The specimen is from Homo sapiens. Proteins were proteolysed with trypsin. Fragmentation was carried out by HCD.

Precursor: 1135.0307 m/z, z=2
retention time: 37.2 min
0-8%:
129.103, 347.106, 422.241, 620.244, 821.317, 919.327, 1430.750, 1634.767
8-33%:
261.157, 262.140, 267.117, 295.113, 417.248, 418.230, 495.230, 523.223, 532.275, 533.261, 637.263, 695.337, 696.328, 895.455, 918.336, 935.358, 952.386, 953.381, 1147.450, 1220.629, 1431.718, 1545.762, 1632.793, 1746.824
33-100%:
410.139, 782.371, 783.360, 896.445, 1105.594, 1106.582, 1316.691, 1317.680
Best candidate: MYDLNSNNPN[+0.9840]PIISYDGVNK (95%)
Modified residues: deamidation on N10 | Theoretical neutral mass: 2268.0369 Da | Error: +4.4 ppm | Protein: Target of rapamycin complex subunit LST8 (MLST8, Q9BVC4) | Residues: 67-86 | Neutral mass: 2268.047 Da | Order not fixed by the main ion series: M1-Y2, P11-I12, G17-V18, N19-K20
Marked peaks: 261.157 is y2, 417.248 is y4, 532.275 is y5, 695.337 is y6, 782.371 is y7, 895.455 is y8, 1105.594 is y10, 1220.629 is y11, 1317.680 is y12, 1431.718 is y13, 1545.762 is y14, 1632.793 is y15, 1746.824 is y16, 295.113 is b2, 410.139 is b3, 523.223 is b4, 637.263 is b5, 952.386 is b8, 129.103 is y1-H2O, 620.244 is b5-NH3, 821.317 is b7-NH3, 935.358 is b8-NH3, 1147.450 is b10-NH3, 267.117 is a2, 495.230 is a4, 953.381 is b8 isotope